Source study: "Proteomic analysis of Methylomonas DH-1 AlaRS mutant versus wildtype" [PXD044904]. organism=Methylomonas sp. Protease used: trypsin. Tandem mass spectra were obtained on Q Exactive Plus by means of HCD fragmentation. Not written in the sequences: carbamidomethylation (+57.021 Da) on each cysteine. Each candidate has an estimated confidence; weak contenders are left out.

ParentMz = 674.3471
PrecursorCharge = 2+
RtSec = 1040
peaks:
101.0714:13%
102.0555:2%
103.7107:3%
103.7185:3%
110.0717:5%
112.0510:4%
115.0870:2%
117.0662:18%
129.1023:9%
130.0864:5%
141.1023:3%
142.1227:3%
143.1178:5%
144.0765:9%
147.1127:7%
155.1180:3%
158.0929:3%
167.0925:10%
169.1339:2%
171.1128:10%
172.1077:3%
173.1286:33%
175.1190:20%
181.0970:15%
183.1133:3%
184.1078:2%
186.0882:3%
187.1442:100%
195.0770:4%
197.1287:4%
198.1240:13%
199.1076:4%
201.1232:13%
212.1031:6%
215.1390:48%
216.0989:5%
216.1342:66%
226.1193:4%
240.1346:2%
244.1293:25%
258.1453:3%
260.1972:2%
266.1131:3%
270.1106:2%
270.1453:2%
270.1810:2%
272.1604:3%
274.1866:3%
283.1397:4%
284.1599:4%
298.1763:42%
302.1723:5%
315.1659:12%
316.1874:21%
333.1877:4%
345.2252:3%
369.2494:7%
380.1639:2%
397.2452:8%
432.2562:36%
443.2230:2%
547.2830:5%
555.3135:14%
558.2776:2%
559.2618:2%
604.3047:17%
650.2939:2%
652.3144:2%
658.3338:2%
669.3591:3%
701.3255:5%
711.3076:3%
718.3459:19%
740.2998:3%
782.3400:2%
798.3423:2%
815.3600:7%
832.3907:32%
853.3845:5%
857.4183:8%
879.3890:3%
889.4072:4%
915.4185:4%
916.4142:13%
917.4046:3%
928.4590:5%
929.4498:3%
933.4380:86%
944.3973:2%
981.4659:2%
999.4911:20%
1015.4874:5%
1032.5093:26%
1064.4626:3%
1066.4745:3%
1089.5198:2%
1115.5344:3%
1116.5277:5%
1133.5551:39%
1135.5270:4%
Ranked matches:
* TLTVTNNGDSAVR, probability 99%
Precursor mass error: +0.5 ppm | Cleavages seen: 11 of 12 | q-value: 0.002
Peaks accounted for:
m/z 175.1190: y1
m/z 274.1866: y2
m/z 345.2252: y3
m/z 432.2562: y4
m/z 547.2830: y5
m/z 604.3047: y6
m/z 718.3459: y7
m/z 832.3907: y8
m/z 933.4380: y9
m/z 1032.5093: y10
m/z 1133.5551: y11
m/z 215.1390: b2
m/z 316.1874: b3
m/z 158.0929: y1-NH3
m/z 701.3255: y7-NH3
m/z 815.3600: y8-NH3
m/z 916.4142: y9-NH3
m/z 1015.4874: y10-NH3
m/z 1115.5344: y11-H2O
m/z 1116.5277: y11-NH3
m/z 558.2776: y11-H2O^2
m/z 197.1287: b2-H2O
m/z 298.1763: b3-H2O
m/z 397.2452: b4-H2O
m/z 187.1442: a2
m/z 143.1178: internal AV-CO
m/z 171.1128: internal AV
m/z 173.1286: internal TV-CO
m/z 183.1133: internal TV-H2O
m/z 201.1232: internal TV
m/z 216.0989: internal TN
m/z 240.1346: internal SAV-H2O
m/z 258.1453: internal SAV
m/z 284.1599: internal TVT-H2O
m/z 302.1723: internal TVT
m/z 315.1659: internal VTN